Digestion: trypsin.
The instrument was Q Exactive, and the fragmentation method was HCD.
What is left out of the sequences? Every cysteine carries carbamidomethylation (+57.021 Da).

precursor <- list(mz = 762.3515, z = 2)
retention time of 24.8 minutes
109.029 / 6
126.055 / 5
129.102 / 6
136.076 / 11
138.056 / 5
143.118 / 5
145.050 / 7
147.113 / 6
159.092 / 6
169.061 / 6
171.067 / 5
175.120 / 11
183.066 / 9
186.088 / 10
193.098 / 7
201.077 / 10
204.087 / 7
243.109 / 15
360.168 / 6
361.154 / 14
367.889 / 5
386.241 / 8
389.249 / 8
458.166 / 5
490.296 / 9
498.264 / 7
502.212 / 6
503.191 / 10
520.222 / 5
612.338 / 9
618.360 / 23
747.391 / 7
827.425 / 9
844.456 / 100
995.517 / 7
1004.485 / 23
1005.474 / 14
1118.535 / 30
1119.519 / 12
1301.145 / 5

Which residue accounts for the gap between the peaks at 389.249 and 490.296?
Observed difference: 101.047. Matching residue: threonine (T). Residue mass: 101.048.

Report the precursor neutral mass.
1522.688 Da = 2 × (m/z − 1.00728).

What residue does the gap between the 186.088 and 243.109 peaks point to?
The gap equals 57.021 and corresponds to glycine (G), which has a residue mass of 57.021.

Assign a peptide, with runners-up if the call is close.
ANGYNCPEGATTLR
Assignment confidence: very strong

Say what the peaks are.
136.076 immonium Y; 169.061 b2-NH3; 175.120 y1; 186.088 b2; 243.109 b3; 389.249 y3; 490.296 y4; 502.212 b5-H2O; 503.191 b5-NH3; 520.222 b5; 618.360 y6; 827.425 y8-NH3; 844.456 y8; 1004.485 y9; 1118.535 y10

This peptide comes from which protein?
Pectin lyase-like superfamily protein (A0MEE3, Arabidopsis thaliana), residues 142 to 155; the same sequence is also encoded elsewhere (other genes: 4).